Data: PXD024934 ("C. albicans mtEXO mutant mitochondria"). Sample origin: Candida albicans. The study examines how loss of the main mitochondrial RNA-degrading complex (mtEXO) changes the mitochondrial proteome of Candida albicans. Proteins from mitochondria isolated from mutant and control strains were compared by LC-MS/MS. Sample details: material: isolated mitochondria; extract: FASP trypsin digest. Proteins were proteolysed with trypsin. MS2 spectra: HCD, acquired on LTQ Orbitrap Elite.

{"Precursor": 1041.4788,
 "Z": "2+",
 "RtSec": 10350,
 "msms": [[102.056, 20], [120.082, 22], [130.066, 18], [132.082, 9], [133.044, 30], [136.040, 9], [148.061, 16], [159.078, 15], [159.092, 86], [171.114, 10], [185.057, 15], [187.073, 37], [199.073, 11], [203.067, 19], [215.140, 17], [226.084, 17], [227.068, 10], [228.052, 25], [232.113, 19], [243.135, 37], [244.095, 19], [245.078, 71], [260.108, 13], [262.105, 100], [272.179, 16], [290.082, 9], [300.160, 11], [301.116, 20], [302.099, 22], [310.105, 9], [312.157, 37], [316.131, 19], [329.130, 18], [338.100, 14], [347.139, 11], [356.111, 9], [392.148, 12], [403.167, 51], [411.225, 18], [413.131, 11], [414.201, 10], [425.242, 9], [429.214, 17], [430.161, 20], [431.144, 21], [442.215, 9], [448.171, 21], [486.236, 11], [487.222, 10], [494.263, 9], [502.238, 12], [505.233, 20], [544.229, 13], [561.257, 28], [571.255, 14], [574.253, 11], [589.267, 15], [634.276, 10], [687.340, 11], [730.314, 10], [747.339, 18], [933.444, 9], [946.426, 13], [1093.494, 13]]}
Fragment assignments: E immonium 102.056, F immonium 120.082, C(cam) immonium 133.044, y1 148.061, internal GE-CO 159.078, W immonium 159.092, internal LG 171.114, internal GE 187.073, a2 215.140, internal C[Carbamidomethyl]V-CO 232.113, b2 243.135, y2-H2O 244.095, y2-NH3 245.078, internal C[Carbamidomethyl]V 260.108, y2 262.105, internal EC[Carbamidomethyl] 290.082, internal LGE 300.160, internal GEN 301.116, internal EW 316.131, internal C[Carbamidomethyl]VS-H2O 329.130, internal C[Carbamidomethyl]VS 347.139, internal EDF 392.148, b3 403.167, internal LGEN 414.201, internal IEW 429.214, y4-H2O 430.161, y4-NH3 431.144, y4 448.171, internal EWLG 486.236, b4 502.238, internal IEDF 505.233, y5-NH3 544.229, y5 561.257, b5-H2O 571.255, b5 589.267, y6-NH3 730.314, y6 747.339, b8 946.426, b9 1093.494
Leading candidate: LEC[Carbamidomethyl]VSIEDFIEWLGENE (prob. 99%)
Formula: C92H136N20O33S
Calculated mass: 2080.9299 Da
Intensity explained: 72%
Source protein: Cytochrome c oxidase subunit 2 (COX2, Q9B8D8)
Taxon: Candida albicans
Order not fixed by the main ion series: L1-E2, I6-D8, I10-E11, G14-E15